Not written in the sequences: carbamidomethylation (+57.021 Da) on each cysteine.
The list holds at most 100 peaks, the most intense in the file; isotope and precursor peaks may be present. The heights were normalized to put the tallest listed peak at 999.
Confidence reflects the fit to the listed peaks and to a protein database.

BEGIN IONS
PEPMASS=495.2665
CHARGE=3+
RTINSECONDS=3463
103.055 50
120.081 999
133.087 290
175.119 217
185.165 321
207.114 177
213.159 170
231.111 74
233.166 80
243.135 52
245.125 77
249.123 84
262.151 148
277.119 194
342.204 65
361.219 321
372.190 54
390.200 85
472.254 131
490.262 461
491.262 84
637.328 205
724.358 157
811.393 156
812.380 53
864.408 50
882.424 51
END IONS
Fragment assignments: 120.08: imm F | 175.12: y1 | 185.17: a2 | 213.16: b2 | 243.14: internal LE | 245.13: y2-NH3 | 249.12: internal EF-CO | 262.15: y2 | 277.12: internal EF | 342.20: b3 | 361.22: y3 | 372.19: internal LEF-H2O | 390.20: internal LEF | 472.25: y4-H2O | 490.26: y4 | 491.26: y4 13C | 637.33: y5 | 724.36: y6 | 811.39: y7 | 864.41: y8-H2O | 882.42: y8
Peptide call: VLEFLASSFEVSR
Assignment confidence: almost certain, 99%
Calculated mass: 1482.7718 Da
Mass error: +3.9 ppm
Backbone bonds with an ion: 10 of 12
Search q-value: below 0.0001
Taxon: Homo sapiens
Observed mass: 1482.778 Da

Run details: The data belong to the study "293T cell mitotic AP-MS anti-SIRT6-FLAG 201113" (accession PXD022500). Source species: Homo sapiens. Recorded for this sample: strain: HEK293T; material: cells; treatment: paclitaxel (mitotic arrest); time: mitosis; medium: DMEM with 10% fetal bovine serum; extract: anti-FLAG immunoprecipitation, in-gel digest. Digestion enzyme: trypsin. The mass spectrometer used was Q Exactive HF, with HCD as the fragmentation method.